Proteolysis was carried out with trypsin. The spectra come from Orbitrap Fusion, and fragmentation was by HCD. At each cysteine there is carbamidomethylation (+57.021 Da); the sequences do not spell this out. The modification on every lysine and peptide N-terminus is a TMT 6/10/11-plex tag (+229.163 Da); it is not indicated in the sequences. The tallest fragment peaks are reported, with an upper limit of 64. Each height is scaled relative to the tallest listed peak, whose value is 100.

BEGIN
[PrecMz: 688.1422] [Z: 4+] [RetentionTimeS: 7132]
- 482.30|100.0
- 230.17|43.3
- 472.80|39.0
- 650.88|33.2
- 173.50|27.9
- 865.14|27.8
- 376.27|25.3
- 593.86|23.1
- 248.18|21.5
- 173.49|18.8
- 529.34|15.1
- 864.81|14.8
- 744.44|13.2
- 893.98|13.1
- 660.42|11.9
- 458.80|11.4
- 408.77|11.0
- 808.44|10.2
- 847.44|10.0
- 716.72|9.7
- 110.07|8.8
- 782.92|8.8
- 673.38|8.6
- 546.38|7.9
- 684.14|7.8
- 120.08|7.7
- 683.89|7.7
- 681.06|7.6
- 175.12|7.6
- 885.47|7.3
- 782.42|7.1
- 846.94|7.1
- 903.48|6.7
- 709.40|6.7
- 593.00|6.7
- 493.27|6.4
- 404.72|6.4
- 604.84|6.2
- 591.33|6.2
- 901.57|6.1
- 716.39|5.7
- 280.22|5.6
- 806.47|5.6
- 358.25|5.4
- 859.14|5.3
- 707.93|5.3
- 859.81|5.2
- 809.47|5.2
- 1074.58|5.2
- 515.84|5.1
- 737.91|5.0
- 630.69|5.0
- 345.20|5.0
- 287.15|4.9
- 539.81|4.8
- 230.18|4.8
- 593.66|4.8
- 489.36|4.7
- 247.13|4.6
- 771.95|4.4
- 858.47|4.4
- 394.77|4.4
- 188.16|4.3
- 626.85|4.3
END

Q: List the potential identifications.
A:
1. KAGTQIENIEEDFRNGLK, secure

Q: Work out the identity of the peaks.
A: [(120.08, "imm. F"), (230.17, "whole tag"), (358.25, "b3 2+"), (376.27, "y1"), (408.77, "b4 2+"), (472.80, "b5 2+"), (482.30, "y6 2+"), (489.36, "y2"), (529.34, "b6 2+"), (539.81, "y7 2+"), (546.38, "y3"), (593.86, "b7 2+"), (650.88, "b8 2+"), (660.42, "y4"), (683.89, "precursor-NH3 4+"), (684.14, "precursor-NH3 4+ iso1"), (716.39, "y10-H2O 2+"), (771.95, "b10 2+"), (782.42, "y11 2+"), (782.92, "y11 2+ iso1"), (846.94, "y12 2+"), (847.44, "y12 2+ iso1"), (885.47, "b12-NH3 2+"), (893.98, "b12 2+"), (903.48, "y13 2+")]

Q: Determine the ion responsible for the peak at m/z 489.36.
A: m/z 489.36 corresponds to y2, i.e. the last 2 residues (LK), charge 1+.